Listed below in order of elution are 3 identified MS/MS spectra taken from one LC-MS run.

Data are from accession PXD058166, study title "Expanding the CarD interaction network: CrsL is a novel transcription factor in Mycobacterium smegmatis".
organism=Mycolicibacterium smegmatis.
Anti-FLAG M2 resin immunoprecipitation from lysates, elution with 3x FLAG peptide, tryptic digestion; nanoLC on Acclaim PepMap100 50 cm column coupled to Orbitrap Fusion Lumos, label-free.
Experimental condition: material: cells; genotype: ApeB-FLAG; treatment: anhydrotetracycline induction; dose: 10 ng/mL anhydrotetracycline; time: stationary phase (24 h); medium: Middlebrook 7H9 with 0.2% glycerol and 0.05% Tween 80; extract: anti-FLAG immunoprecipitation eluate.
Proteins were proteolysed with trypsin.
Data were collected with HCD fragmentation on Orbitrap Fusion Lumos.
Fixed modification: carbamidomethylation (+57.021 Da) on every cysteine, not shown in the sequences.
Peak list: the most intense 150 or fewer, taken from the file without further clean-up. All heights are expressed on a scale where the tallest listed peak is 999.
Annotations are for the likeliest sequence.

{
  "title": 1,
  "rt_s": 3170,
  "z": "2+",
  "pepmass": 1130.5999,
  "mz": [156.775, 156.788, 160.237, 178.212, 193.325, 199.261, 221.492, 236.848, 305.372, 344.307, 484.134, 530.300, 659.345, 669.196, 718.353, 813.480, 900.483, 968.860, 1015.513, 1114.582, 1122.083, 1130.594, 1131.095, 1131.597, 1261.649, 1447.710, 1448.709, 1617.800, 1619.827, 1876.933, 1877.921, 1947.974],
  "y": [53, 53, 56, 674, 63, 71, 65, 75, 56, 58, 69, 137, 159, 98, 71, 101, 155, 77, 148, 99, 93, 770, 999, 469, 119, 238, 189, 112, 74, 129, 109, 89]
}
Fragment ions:
530.30 y5
659.35 y6
900.48 y8
1015.51 y9
1114.58 y10
1261.65 y11
1447.71 y13
1876.93 y18
1947.97 y19
813.48 b9
1122.08 p-NH3^2+
1130.59 p^2+
1131.10 p^2+ M+1
1131.60 p^2+ M+2
1448.71 y13 M+1
1877.92 y18 M+1
Peptide candidates:
#1 KIAAGTTGLGEFVDQIEAGQVR (probable)
Order not fixed by the main ion series: K1-A3, G5-L9, G10-E11, Q15-I16, A18-R22

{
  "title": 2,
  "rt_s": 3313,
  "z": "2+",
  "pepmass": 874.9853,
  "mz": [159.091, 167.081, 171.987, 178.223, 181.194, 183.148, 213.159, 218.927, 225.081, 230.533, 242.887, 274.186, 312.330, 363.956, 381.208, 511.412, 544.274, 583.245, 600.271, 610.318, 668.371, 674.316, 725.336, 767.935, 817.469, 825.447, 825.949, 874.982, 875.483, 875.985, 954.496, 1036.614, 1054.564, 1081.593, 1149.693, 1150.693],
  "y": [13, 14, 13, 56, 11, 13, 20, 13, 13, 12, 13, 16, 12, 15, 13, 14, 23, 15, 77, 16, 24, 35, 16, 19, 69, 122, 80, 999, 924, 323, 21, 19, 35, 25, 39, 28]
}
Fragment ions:
274.19 y2
668.37 y6
1036.61 y10
1149.69 y11
817.47 y15^2+
600.27 b5
1081.59 b10
583.25 b5-NH3
874.98 p^2+
875.48 p^2+ M+1
875.99 p^2+ M+2
1150.69 y11 M+1
Peptide candidates:
#1 DRVNDILAALPAPERV (probable)
Order not fixed by the main ion series: R2-D5, L7-L10, P11-E14, R15-V16

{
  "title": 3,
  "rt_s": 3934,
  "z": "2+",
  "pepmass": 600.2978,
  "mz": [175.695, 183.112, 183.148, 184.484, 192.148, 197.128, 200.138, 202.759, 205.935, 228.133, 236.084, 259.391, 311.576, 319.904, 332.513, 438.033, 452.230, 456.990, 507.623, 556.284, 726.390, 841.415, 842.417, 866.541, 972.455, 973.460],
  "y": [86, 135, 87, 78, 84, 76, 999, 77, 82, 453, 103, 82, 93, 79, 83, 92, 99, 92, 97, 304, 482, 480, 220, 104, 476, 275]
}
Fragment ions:
556.28 y4
726.39 y6
841.42 y7
972.46 y8
228.13 b2
452.23 y3-NH3
200.14 a2
842.42 y7 M+1
973.46 y8 M+1
Peptide candidates:
#1 NLMDGLSFFR (probable)
Species: Mycolicibacterium smegmatis
Order not fixed by the main ion series: N1-L2, G5-L6, S7-R10